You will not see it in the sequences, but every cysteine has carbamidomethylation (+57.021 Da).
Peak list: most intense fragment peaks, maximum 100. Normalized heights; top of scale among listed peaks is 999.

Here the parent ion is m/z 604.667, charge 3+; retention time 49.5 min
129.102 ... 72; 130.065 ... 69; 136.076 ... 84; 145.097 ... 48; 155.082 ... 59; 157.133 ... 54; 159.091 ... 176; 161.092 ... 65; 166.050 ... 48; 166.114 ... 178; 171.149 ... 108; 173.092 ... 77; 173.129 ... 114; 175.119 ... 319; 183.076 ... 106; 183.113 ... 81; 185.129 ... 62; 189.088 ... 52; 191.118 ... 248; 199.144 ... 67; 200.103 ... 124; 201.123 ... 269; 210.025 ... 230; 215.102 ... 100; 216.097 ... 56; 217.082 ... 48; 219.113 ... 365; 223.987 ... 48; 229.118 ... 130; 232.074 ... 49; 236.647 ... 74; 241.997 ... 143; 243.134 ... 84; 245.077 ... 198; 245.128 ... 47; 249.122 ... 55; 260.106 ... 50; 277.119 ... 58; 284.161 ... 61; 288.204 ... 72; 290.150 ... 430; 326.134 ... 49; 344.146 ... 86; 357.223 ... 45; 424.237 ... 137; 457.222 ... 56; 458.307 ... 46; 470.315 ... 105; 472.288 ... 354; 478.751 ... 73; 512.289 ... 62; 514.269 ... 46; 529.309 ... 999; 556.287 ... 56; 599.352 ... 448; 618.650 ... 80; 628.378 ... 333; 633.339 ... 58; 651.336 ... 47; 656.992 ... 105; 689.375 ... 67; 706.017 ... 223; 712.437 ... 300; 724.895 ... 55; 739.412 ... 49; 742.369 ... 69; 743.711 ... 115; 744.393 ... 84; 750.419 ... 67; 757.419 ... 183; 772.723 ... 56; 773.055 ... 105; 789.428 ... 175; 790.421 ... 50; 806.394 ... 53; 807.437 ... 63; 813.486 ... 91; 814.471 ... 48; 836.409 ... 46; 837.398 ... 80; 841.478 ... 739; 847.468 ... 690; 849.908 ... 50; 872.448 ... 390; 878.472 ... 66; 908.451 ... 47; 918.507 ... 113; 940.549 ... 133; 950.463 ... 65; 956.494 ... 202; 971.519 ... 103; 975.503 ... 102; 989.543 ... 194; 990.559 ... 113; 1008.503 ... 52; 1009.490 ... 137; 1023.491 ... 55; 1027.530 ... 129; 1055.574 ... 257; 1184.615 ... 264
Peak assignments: 175.119 y1, 236.647 y4^2, 288.204 y2, 326.134 EVD-H2O internal, 344.146 EVD internal, 357.223 b3, 472.288 y4, 512.289 y5-NH3, 529.309 y5, 599.352 b5, 628.378 y6, 633.339 b11-H2O^2, 712.437 b6, 739.412 y7-H2O, 757.419 y7, 813.486 a7, 841.478 b7, 872.448 y8, 940.549 b8, 971.519 y9, 1055.574 b9, 1184.615 b10
Top hit: RTVIELEVDEVGPSLR - 0.99
Elemental formula: C78H134N22O27
Explained intensity: 39%
Backbone bonds with an ion: 11 of 15
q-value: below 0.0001
Observed mass: 1810.979 Da

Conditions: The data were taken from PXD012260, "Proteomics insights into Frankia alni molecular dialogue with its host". Sample source (organism): Frankia alni ACN14a. The sample: strain: ACN14a. The digesting enzyme was trypsin. Analysis was carried out on Q Exactive.